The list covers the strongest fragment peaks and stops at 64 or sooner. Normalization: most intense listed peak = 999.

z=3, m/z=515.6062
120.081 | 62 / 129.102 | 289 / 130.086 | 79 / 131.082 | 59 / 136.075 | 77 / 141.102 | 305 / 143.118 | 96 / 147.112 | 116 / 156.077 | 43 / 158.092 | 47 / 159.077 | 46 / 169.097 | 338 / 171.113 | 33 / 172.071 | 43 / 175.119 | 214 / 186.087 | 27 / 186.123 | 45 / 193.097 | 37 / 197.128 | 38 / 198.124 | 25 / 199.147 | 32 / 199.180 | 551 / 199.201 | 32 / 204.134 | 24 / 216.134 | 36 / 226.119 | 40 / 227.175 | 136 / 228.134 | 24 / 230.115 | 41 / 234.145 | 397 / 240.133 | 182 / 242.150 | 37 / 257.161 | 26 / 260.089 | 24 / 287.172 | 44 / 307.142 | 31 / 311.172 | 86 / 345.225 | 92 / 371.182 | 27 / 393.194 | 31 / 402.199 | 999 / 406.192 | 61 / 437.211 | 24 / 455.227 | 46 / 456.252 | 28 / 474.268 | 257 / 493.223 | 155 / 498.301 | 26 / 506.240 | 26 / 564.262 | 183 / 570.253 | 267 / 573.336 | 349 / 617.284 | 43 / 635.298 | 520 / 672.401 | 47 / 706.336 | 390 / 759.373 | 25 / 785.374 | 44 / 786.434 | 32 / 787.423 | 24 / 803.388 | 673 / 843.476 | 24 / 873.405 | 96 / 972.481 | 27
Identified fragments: 175.119 y1 | 345.225 y3 | 474.268 y4 | 573.336 y5 | 672.401 y6 | 843.476 y8 | 159.077 b1 | 287.172 b2 | 759.373 b8 | 873.405 b9 | 437.211 b9(2+) | 972.481 b10 | 158.092 y1-NH3 | 257.161 y2-NH3 | 456.252 y4-H2O | 455.227 b4-H2O | 371.182 b8-H2O(2+) | 131.082 a1
Hits:
1) (cam)-TKGEAGTGNVVEAVR, probability 0.80
Observed mass: 1543.797 Da

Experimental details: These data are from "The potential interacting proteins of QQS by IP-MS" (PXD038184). The sample was obtained from Arabidopsis thaliana. Peptides were generated by digestion with trypsin. Run on LTQ, fragmented with HCD.